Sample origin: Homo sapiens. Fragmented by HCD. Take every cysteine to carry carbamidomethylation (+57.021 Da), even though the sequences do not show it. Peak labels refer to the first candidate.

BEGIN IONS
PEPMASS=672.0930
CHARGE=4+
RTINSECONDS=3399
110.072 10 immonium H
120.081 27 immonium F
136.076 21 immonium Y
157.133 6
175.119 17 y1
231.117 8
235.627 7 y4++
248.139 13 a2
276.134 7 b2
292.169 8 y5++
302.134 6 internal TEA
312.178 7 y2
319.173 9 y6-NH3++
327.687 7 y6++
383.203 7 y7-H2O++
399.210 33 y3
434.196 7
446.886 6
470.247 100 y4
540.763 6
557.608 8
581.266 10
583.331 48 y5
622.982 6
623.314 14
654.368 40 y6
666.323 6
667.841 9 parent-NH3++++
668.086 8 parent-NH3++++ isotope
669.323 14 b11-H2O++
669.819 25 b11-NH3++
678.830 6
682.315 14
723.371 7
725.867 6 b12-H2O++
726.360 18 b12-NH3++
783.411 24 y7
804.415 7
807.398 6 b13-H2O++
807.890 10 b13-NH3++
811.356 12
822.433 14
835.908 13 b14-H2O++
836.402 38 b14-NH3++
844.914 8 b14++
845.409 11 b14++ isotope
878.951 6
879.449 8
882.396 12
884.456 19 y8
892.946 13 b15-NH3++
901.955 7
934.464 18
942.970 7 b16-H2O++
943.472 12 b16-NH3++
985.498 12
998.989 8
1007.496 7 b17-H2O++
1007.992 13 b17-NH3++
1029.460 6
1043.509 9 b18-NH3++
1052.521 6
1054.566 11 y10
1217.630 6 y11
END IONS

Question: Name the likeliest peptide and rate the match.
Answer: QFLSTHYNLHNLYGLTEAIASHR
Certainty: 99%

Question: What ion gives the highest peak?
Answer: The ion at m/z 470.247 is y4, corresponding to the last 4 residues (ASHR), charge 1+.

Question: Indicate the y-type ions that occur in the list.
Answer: y1, y2, y3, y4, y5, y6, y7, y8, y10 and y11.